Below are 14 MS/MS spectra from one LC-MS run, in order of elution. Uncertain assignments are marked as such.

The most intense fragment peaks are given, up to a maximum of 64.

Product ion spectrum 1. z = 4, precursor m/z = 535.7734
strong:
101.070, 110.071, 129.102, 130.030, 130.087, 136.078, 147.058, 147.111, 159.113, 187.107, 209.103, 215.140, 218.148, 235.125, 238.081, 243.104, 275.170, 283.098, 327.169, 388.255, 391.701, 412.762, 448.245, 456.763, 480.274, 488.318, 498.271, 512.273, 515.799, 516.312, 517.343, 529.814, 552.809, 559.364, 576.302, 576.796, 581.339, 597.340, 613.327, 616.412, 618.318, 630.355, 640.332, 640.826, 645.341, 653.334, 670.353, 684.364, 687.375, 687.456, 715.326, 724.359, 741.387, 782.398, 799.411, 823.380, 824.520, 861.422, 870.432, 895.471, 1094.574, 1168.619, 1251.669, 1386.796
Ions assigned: no assignments
Interpretation: unknown

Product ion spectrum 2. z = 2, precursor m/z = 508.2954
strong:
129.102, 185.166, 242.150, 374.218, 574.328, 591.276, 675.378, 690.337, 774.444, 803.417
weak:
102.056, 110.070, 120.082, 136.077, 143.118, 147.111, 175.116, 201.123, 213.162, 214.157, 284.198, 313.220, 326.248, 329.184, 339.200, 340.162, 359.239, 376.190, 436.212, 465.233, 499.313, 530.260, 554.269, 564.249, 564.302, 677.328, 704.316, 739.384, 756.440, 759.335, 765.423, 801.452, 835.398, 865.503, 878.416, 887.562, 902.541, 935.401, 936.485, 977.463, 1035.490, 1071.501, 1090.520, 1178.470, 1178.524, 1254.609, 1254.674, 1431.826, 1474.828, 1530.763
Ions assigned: 175.116 is y1 +R, 374.218 is y3 +QA, 574.328 is y5 +SL, 675.378 is y6 +T, 774.444 is y7 +V, 242.150 is b3 +AGI, 329.184 is y6-H2O 2+, 756.440 is y7-H2O, 214.157 is a3, 201.123 is int(VT)
Interpretation: AGIVTSLQAR
Certainty: 70%

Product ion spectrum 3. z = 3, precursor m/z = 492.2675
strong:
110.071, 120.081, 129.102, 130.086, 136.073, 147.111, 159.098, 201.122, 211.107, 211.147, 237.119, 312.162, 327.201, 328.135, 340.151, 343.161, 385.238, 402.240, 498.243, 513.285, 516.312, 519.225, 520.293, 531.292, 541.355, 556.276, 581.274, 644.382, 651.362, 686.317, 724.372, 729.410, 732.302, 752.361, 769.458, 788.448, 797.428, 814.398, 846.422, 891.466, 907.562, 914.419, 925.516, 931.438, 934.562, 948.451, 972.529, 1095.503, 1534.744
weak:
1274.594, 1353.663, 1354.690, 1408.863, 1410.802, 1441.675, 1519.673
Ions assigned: no assignments
Interpretation: unassigned

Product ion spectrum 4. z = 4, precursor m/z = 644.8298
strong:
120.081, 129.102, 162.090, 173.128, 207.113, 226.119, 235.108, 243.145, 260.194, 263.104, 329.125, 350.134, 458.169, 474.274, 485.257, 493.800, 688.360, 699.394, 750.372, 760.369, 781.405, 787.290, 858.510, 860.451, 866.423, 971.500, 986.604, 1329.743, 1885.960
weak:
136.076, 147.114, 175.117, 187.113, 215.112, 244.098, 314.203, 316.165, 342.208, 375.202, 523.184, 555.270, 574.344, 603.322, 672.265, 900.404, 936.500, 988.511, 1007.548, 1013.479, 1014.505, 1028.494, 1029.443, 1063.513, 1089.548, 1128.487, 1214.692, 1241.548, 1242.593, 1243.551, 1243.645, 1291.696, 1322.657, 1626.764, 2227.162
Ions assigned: no assignments
Interpretation: no reliable match

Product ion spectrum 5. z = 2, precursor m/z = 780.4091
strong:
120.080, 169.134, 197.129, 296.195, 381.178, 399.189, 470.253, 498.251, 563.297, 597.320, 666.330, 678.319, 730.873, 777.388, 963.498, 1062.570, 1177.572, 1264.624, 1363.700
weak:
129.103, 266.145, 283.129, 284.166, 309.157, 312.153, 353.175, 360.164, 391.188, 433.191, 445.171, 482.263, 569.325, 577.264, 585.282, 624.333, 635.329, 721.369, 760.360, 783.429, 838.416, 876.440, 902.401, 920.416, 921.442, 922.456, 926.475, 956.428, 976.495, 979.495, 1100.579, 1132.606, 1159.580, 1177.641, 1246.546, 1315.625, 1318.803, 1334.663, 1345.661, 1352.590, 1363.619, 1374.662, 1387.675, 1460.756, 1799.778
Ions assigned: no assignments
Interpretation: none found

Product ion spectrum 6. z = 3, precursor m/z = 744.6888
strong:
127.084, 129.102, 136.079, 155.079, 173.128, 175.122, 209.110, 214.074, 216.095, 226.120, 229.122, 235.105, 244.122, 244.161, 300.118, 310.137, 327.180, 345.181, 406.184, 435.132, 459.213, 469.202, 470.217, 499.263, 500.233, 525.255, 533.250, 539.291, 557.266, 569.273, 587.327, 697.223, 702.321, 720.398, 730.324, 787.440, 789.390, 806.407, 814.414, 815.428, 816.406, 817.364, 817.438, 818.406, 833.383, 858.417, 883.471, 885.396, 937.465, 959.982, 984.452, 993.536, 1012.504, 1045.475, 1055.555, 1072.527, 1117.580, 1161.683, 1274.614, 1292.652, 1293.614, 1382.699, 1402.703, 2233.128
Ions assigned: no assignments
Interpretation: no confident match

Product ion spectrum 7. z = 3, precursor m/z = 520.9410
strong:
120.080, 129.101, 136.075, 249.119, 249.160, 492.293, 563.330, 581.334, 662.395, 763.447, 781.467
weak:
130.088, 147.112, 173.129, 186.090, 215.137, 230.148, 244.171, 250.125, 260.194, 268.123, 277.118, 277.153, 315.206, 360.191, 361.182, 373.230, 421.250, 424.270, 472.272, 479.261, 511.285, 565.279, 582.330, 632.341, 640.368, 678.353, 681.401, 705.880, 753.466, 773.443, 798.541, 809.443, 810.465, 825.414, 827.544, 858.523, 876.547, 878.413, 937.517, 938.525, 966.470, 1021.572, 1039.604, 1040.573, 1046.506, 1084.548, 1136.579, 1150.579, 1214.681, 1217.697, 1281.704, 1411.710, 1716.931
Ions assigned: no assignments
Interpretation: none found

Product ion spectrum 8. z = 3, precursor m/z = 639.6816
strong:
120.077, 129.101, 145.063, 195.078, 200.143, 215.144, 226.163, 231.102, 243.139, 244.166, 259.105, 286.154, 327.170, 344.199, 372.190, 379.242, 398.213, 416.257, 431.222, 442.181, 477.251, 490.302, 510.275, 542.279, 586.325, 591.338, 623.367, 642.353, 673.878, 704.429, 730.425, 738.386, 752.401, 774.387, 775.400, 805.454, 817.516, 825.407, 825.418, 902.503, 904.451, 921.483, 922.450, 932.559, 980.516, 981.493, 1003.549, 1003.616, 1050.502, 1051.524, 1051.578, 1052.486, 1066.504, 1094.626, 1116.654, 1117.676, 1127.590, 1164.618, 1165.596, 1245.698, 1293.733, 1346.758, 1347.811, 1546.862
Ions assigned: no assignments
Interpretation: none found

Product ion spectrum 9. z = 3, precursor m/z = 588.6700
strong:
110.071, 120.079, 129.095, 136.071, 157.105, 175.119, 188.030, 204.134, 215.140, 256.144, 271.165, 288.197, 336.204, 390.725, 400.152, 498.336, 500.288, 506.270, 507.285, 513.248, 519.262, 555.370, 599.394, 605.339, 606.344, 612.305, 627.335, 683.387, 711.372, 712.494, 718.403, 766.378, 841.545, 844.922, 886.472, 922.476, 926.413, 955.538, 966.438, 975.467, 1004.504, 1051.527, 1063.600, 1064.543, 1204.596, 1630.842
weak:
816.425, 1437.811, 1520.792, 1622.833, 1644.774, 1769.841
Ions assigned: no assignments
Interpretation: no confident match

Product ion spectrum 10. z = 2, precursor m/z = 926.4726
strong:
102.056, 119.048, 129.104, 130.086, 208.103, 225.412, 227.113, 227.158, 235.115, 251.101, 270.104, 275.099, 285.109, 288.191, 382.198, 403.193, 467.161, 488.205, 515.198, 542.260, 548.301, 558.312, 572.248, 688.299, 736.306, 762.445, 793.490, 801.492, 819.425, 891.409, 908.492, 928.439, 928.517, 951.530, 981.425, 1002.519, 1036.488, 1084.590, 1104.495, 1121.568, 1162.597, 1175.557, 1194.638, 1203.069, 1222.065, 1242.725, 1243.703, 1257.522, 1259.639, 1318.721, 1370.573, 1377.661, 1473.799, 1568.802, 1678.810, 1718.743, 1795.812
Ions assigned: no assignments
Interpretation: no peptide assigned

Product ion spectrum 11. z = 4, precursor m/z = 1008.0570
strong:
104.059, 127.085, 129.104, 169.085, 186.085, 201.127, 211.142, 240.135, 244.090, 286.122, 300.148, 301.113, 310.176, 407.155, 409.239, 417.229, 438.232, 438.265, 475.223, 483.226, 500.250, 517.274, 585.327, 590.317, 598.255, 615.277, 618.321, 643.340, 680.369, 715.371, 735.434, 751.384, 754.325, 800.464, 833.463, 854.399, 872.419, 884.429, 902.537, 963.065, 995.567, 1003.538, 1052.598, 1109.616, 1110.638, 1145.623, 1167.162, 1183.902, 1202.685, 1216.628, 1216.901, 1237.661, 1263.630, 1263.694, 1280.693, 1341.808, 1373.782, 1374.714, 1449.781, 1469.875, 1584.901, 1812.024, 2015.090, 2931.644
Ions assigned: no assignments
Interpretation: no peptide assigned

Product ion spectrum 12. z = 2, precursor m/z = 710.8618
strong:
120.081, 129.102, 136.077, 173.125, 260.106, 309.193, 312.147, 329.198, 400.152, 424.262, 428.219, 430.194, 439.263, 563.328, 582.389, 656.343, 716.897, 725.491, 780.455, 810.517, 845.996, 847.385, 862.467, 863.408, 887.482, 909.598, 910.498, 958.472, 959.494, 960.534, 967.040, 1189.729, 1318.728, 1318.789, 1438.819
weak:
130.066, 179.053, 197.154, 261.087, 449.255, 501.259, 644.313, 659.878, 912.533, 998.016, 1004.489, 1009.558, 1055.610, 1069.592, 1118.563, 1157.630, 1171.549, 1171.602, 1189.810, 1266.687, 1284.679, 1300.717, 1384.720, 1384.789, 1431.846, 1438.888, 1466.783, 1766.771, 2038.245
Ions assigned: no assignments
Interpretation: not identified

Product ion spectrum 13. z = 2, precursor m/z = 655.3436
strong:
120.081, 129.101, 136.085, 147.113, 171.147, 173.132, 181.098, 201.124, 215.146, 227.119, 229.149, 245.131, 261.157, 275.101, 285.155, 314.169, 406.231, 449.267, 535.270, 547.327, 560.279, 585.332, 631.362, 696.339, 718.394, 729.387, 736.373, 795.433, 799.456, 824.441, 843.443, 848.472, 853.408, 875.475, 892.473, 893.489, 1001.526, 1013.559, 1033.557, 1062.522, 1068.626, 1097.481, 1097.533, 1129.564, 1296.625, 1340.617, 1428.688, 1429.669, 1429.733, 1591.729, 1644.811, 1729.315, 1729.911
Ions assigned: 147.113 is y1 +K, 261.157 is y2 +N, 736.373 is y7, 892.473 is y8 +R, 875.475 is b8, 129.101 is y1-H2O
Interpretation: KSDSRTSLSSNK
Certainty: 40%
Close rivals: KRQEEYDLTK (10%)
The evidence is split between these peptides.

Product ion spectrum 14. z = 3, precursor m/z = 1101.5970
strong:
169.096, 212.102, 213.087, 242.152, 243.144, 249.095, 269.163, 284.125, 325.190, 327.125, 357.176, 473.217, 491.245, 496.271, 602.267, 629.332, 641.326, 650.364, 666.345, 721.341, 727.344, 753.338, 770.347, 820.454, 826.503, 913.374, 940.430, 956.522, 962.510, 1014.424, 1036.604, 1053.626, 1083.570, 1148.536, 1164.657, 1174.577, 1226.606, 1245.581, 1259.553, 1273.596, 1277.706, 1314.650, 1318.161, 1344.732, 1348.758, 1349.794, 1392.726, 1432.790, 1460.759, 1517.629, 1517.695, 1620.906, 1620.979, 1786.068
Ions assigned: no assignments
Interpretation: no confident match

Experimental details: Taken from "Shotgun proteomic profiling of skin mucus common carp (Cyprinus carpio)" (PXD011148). In terms of species, the sample is from Cyprinus carpio. Recorded for this sample: material: skin mucus; treatment: Ichthyophthirius multifiliis exposure by cohabitation; time: 9 days post-exposure; group: exposed 9 days. Enzyme: trypsin. The measurements were made on TripleTOF 5600.